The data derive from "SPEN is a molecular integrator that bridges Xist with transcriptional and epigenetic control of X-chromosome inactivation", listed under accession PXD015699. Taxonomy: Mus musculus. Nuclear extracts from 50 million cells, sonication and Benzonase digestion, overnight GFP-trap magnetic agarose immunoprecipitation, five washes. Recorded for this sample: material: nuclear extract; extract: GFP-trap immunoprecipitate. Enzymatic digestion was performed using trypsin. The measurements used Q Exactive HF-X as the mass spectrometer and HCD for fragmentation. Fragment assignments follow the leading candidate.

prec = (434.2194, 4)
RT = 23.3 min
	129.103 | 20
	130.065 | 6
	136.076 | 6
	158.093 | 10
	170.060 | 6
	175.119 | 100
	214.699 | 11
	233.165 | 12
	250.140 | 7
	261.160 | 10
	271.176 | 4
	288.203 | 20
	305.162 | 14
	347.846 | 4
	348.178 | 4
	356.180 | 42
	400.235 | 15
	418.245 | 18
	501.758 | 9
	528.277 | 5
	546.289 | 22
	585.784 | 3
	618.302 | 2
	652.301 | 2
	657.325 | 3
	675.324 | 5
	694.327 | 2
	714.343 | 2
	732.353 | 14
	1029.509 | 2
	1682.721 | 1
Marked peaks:
175.119  y1 +R
288.203  y2 +L
546.289  y4 +EE
675.324  y5 +E
732.353  y6 +G
618.302  y10^2+
250.140  b4^2+
356.180  b6^2+ +PD
501.758  b8^2+ +YK
158.093  y1-NH3
271.176  y2-NH3
528.277  y4-H2O
657.325  y5-H2O
714.343  y6-H2O
694.327  b6-NH3
585.784  b10-H2O^2+
136.076  Y immonium
Best candidate: RGERPDYKGEEELR
Confidence: high, 99%
Modified residues: none
Precursor mass error: -0.4 ppm
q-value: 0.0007
Protein: Serine/arginine repetitive matrix protein 2 (Srrm2, Q8BTI8)
Order taken from the database: R1-R4, P5-D6, Y7-K8